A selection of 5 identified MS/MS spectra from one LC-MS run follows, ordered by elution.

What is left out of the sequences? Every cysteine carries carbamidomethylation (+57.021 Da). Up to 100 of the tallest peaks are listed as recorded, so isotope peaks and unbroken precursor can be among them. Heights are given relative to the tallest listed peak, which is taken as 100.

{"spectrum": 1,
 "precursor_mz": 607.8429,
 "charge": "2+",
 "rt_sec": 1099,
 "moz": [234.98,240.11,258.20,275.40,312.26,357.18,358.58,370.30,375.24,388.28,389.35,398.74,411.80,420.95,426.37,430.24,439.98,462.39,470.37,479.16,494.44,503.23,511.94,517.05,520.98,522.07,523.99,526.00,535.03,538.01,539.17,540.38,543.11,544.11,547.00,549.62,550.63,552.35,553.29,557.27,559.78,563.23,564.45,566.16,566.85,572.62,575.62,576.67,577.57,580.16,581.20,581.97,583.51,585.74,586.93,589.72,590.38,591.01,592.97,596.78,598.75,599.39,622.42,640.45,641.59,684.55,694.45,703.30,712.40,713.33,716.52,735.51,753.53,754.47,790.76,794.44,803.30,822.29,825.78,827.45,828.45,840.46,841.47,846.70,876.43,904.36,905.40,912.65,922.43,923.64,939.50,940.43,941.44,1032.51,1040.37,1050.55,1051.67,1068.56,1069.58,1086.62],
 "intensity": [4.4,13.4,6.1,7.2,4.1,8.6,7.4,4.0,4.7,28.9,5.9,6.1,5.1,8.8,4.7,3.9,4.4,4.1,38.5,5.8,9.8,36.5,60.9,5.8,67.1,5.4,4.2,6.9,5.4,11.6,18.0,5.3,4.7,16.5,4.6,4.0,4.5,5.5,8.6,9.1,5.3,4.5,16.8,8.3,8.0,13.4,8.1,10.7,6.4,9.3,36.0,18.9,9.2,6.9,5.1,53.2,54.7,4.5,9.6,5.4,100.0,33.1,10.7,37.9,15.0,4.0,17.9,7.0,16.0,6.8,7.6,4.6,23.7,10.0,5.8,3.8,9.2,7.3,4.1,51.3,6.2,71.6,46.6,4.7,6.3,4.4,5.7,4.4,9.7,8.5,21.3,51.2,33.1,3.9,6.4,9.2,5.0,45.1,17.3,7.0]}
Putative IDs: {"SSTVSIHDIKK": "99%"}
Modifications: none
Error: +3.8 ppm
Matched intensity: 56%
Order not fixed by the main ion series: none
What each peak is: 275.40 [y2]; 357.18 [b4-H2O]; 370.30 [y3-H2O]; 375.24 [b4]; 388.28 [y3]; 389.35 [y3+i]; 420.95 [y7²⁺]; 470.37 [y8²⁺]; 503.23 [y4]; 520.98 [y9²⁺]; 557.27 [b6-H2O]; 564.45 [y10²⁺]; 598.75 [prec-H2O²⁺]; 622.42 [y5-H2O]; 640.45 [y5]; 641.59 [y5+i]; 694.45 [b7-H2O]; 712.40 [b7]; 713.33 [b7+i]; 735.51 [y6-H2O]; 753.53 [y6]; 754.47 [y6+i]; 827.45 [b8]; 828.45 [b8+i]; 840.46 [y7]; 841.47 [y7+i]; 922.43 [b9-H2O or y8-NH3]; 939.50 [y8]; 940.43 [b9]; 941.44 [b9+i]; 1050.55 [b10-H2O]; 1068.56 [b10]; 1069.58 [b10+i]

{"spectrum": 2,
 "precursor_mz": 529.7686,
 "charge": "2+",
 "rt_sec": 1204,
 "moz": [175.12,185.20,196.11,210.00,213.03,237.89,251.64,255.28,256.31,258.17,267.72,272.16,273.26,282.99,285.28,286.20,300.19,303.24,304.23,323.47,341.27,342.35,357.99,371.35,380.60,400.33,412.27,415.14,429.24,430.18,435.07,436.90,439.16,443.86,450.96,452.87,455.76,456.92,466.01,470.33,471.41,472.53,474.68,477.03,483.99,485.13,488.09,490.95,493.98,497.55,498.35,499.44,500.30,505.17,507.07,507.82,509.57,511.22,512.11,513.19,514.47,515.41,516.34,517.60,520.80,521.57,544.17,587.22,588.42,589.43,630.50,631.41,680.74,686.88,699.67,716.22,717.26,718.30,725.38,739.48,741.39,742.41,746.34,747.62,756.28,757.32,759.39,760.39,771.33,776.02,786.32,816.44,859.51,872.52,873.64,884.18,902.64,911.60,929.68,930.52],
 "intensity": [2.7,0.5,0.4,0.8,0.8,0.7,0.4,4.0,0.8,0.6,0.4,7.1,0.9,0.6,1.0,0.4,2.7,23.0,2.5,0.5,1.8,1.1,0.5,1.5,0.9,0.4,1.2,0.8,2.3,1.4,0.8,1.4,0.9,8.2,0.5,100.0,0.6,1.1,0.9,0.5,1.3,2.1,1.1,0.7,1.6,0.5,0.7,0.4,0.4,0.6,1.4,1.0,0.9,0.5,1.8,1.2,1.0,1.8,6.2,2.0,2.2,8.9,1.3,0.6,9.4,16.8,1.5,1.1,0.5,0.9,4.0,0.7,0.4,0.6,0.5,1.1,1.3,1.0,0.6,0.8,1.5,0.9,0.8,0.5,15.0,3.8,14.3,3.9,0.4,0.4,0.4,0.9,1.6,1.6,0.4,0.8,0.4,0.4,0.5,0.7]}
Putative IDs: {"WIEDPDKR": "99%"}
Modifications: none
Error: +3.2 ppm
Matched intensity: 38%
Order not fixed by the main ion series: W1-I2, P5-D6
What each peak is: 175.12 [y1]; 272.16 [a2]; 300.19 [b2]; 303.24 [y2]; 429.24 [b3]; 515.41 [y4]; 516.34 [y4+i]; 520.80 [prec-H2O²⁺]; 521.57 [prec-NH3²⁺]; 630.50 [y5]; 631.41 [y5+i]; 756.28 [b6]; 757.32 [b6+i]; 759.39 [y6]; 760.39 [y6+i]

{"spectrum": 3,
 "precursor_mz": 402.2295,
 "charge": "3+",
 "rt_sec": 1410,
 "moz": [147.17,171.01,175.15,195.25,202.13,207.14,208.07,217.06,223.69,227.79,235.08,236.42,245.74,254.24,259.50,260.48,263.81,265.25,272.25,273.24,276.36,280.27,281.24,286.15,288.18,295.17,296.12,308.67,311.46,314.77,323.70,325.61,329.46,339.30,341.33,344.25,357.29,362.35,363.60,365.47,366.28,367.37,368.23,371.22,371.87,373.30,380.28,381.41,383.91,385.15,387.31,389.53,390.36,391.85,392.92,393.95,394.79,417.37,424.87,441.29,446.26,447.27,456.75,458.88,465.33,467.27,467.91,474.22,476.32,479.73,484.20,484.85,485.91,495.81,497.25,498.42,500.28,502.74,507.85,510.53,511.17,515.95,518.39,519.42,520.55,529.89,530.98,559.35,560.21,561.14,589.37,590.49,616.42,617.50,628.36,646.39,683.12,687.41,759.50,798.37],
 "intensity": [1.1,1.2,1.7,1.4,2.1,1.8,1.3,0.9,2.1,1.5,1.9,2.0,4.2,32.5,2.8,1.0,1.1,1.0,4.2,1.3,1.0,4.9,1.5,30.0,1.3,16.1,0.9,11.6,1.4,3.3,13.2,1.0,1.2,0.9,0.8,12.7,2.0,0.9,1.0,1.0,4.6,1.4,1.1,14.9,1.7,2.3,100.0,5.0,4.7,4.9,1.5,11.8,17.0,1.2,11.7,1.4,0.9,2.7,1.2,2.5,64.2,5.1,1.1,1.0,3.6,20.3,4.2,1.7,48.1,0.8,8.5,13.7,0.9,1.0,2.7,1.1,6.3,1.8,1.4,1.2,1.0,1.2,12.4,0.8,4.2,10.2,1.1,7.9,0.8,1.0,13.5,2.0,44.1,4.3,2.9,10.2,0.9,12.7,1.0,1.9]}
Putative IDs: {"RPYTAGLGLEK": "99%"}
Modifications: none
Error: +4.6 ppm
Matched intensity: 74%
Order not fixed by the main ion series: R1-P2, G8-L9
What each peak is: 223.69 [y4²⁺]; 254.24 [b2]; 280.27 [y5²⁺]; 286.15 [b5-H2O²⁺]; 295.17 [b5²⁺]; 308.67 [y6²⁺]; 323.70 [b6²⁺]; 344.25 [y7²⁺]; 371.22 [b7-H2O²⁺ or y3-H2O]; 380.28 [b7²⁺]; 417.37 [b3]; 446.26 [y4]; 447.27 [y4+i]; 465.33 [b9²⁺]; 467.27 [y9-H2O²⁺]; 476.32 [y9²⁺]; 500.28 [b4-H2O]; 518.39 [b4]; 519.42 [b4+i]; 529.89 [b10²⁺]; 559.35 [y5]; 560.21 [y5+i]; 589.37 [b5]; 590.49 [b5+i]; 616.42 [y6]; 617.50 [y6+i]; 628.36 [b6-H2O]; 646.39 [b6]; 687.41 [y7]

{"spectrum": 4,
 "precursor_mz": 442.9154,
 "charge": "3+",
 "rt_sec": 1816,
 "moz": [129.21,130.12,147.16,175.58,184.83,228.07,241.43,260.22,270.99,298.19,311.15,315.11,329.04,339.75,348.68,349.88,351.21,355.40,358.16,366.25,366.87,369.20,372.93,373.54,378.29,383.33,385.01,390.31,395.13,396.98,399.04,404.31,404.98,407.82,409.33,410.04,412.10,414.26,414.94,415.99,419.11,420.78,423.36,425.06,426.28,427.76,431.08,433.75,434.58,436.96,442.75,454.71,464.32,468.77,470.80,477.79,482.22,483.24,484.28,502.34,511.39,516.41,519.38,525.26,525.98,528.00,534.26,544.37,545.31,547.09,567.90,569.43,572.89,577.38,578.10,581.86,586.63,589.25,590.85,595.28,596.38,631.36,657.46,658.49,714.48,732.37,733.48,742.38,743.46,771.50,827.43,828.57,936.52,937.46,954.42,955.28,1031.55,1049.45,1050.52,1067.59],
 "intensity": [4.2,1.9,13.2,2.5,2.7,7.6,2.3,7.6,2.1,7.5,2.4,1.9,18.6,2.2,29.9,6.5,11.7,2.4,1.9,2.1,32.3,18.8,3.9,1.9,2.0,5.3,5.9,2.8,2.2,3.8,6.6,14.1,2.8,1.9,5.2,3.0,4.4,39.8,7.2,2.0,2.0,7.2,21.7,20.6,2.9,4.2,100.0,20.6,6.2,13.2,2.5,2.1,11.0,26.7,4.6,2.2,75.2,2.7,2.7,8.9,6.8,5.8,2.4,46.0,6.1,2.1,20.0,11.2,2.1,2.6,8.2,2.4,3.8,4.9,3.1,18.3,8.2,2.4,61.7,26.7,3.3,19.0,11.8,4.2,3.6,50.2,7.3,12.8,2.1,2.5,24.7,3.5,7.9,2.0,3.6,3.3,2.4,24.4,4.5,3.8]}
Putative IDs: {"HGSSLLTEELIK": "99%"}
Modifications: none
Error: +4.0 ppm
Matched intensity: 57%
Order not fixed by the main ion series: H1-S4
What each peak is: 147.16 [y1]; 260.22 [y2]; 298.19 [b6²⁺]; 348.68 [b7²⁺]; 351.21 [b4-H2O]; 366.87 [y6²⁺]; 369.20 [b4]; 404.31 [b8-H2O²⁺]; 414.26 [y7-H2O²⁺]; 423.36 [y7²⁺]; 436.96 [prec-H2O³⁺]; 468.77 [b9-H2O²⁺]; 477.79 [b9²⁺]; 482.22 [b5]; 483.24 [b5+i]; 502.34 [y4]; 525.26 [b10-H2O²⁺]; 534.26 [b10²⁺]; 581.86 [b11-H2O²⁺]; 590.85 [b11²⁺]; 595.28 [b6 or y11²⁺]; 631.36 [y5]; 732.37 [y6]; 733.48 [y6+i]; 827.43 [y7-H2O]; 828.57 [y7-H2O+i]; 954.42 [b9]; 1067.59 [b10]

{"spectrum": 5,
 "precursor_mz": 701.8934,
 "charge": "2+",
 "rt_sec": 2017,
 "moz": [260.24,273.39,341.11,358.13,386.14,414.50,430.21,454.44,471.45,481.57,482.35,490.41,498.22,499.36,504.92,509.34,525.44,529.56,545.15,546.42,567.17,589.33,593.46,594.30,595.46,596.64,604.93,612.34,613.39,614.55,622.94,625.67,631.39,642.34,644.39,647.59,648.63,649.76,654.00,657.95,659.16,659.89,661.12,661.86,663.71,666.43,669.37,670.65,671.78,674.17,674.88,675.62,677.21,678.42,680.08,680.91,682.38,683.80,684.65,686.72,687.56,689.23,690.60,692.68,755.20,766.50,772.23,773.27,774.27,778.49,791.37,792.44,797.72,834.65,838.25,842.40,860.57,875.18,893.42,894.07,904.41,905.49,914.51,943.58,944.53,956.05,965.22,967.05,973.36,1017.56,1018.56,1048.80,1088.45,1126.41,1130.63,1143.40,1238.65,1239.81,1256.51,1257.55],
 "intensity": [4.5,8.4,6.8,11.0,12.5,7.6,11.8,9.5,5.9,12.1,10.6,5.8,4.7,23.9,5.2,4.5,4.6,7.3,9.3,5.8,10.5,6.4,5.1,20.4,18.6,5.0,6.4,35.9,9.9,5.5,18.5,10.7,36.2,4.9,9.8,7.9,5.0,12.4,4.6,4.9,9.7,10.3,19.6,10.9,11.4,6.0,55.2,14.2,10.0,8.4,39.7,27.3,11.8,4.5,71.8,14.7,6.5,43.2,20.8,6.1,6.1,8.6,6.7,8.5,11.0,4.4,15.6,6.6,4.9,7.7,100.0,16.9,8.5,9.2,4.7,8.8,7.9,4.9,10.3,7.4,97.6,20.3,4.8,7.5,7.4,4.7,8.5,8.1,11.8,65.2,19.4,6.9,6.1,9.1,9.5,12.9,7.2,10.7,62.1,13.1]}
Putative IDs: {"SANILLCSNGLIK": "99%"}
Modifications: only the fixed ones
Error: +5.2 ppm
Matched intensity: 45%
Order not fixed by the main ion series: S1-A2, S8-N9, G10-L11
What each peak is: 260.24 [y2]; 358.13 [a4]; 386.14 [b4]; 430.21 [y4]; 499.36 [b5]; 509.34 [y9²⁺]; 594.30 [b6-H2O]; 612.34 [b6]; 613.39 [b6+i]; 622.94 [y11²⁺]; 631.39 [y6]; 692.68 [prec-H2O²⁺]; 772.23 [b7]; 791.37 [y7]; 792.44 [y7+i]; 842.40 [b8-NH3]; 904.41 [y8]; 905.49 [y8+i]; 973.36 [b9]; 1017.56 [y9]; 1018.56 [y9+i]; 1130.63 [y10]; 1143.40 [b11]; 1238.65 [b12-H2O]; 1256.51 [b12]; 1257.55 [b12+i]

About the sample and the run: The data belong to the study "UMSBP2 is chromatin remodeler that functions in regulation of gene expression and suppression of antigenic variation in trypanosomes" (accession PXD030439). The sample was taken from Trypanosoma brucei. Cell lysate passed over TbUMSBP2 affinity column; high-salt eluates separated by SDS-PAGE, bands excised and trypsin-digested; peptides analysed by LC-MS/MS on LTQ Orbitrap. Conditions of this sample: material: cell lysate; treatment: affinity pull-down with TbUMSBP2 bait; extract: high-salt eluate, SDS-PAGE gel band, tryptic digest. Protein cleavage by trypsin. Precursors were fragmented using CID; instrument: LTQ Orbitrap. Expect fragment mass errors of up to 0.5 m/z.